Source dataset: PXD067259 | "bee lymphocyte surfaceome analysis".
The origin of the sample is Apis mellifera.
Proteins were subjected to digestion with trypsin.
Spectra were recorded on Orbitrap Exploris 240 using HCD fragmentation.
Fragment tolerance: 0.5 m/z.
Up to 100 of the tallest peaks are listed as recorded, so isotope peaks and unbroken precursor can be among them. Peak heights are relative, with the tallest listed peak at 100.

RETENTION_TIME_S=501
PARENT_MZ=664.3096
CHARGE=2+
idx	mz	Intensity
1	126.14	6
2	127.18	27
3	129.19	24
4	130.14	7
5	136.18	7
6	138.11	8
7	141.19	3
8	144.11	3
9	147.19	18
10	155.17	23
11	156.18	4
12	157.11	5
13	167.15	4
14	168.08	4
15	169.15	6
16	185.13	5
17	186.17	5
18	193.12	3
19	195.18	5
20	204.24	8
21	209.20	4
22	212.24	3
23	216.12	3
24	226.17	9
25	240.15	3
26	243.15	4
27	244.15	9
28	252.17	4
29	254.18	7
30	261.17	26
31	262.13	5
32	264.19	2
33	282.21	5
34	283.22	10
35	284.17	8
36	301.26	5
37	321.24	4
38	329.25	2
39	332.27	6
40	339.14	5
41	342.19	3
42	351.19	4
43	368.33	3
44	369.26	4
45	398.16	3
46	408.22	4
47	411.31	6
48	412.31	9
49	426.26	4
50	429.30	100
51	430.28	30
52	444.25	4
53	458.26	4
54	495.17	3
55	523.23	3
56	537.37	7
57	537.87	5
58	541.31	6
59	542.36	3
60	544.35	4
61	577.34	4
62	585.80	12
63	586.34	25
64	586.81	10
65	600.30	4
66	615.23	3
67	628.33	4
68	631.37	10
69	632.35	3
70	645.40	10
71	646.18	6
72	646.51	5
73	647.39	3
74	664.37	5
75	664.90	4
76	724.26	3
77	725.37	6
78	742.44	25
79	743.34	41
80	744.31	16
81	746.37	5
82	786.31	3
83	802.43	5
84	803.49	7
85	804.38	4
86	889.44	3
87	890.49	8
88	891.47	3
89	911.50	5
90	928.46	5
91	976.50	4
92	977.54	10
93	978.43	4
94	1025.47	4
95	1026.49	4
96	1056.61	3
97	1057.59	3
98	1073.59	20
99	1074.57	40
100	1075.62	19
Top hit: VGPPSSGN(deam)SDPANK (fairly confident)
Molecular formula: C54H86N16O23
Calculated mass: 1326.6052 Da
Mass error: -0.4 ppm
Matched intensity: 46%
Backbone bonds with an ion: 12 of 13
From protein: Ras-related protein Rab-1A (102654987, A0A7M7GSN5)
Residues: 176-189
Order not fixed by the main ion series: V1-G2
Peak labels: [(129.19, "a2 or y1-H2O"), (147.19, "y1"), (157.11, "b2"), (226.17, "a3"), (244.15, "y2-NH3"), (254.18, "b3"), (261.17, "y2"), (332.27, "y3"), (351.19, "b4"), (411.31, "y4-H2O"), (412.31, "y4-NH3"), (429.30, "y4"), (430.28, "y4+i"), (544.35, "y5"), (586.34, "y12^2"), (631.37, "y6"), (632.35, "y6+i"), (746.37, "y7"), (803.49, "y8"), (804.38, "y8+i"), (890.49, "y9"), (891.47, "y9+i"), (977.54, "y10"), (1056.61, "y11-H2O"), (1074.57, "y11"), (1075.62, "y11+i")]